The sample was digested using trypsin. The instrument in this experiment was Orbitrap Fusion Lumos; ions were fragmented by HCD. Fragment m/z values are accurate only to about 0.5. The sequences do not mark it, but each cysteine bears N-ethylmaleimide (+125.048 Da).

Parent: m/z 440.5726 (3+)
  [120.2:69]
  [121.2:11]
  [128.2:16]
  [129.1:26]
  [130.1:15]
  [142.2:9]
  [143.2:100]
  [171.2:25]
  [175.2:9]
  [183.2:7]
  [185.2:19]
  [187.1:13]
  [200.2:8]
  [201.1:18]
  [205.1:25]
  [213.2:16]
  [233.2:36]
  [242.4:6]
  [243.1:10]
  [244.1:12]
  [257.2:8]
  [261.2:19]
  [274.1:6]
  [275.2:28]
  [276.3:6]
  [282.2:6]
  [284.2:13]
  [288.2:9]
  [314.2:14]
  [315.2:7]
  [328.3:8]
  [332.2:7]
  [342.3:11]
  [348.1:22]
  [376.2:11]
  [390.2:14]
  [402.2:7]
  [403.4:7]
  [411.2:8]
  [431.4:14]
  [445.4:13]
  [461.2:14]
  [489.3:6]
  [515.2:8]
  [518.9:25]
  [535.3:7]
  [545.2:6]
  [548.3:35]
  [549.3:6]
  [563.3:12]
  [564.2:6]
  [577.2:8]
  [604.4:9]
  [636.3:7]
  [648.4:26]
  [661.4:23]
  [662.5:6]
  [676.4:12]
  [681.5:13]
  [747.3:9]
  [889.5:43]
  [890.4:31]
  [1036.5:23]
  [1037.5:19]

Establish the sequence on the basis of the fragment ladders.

At charge 3+, a precursor m/z of 440.5726 gives a neutral mass of 1318.696 Da.

Start at 19.018 (water plus a proton) and follow the y series from the C-terminus:
y2 275.2: +256.2 = perhaps K/Q + K/Q
y3 390.2: +115.0 = D
y4 461.2: +71.0 = A
y5 548.3: +87.1 = S
y6 661.4: +113.1 = L/I
y7 889.5: +228.1 = C(+125.05)
y8 1036.5: +147.0 = F
How far from the last y ion to MH+? 283.2 = a gap that could be P + W

From the N-terminus, the b series, with one proton (1.007) as its origin:
b2 171.2: +170.2 = a gap that could be A + V, or G + L/I
b3 284.2: +113.0 = L/I

The steps fix [170.2]LFCLSAD[256.2], where a mass stands for residues that they leave open. Each L may be isoleucine.

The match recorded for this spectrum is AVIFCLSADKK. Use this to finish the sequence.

AV weighs 170.106, for the gap of 170.2.
KK weighs 256.190, for the gap of 256.2.
The whole peptide comes to 1318.696 Da, against 1318.696 measured.

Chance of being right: 0.99
Peak labels: 275.2: y(2); 390.2: y(3); 461.2: y(4); 548.3: y(5); 661.4: y(6); 889.5: y(7); 445.4: y(7)^2; 1036.5: y(8); 518.9: y(8)^2; 171.2: b(2); 284.2: b(3); 129.1: y(1)-H2O; 257.2: y(2)-H2O; 143.2: a(2); 403.4: a(4); 120.2: imm(F); 549.3: y(5) isotope; 662.5: y(6) isotope; 890.4: y(7) isotope; 1037.5: y(8) isotope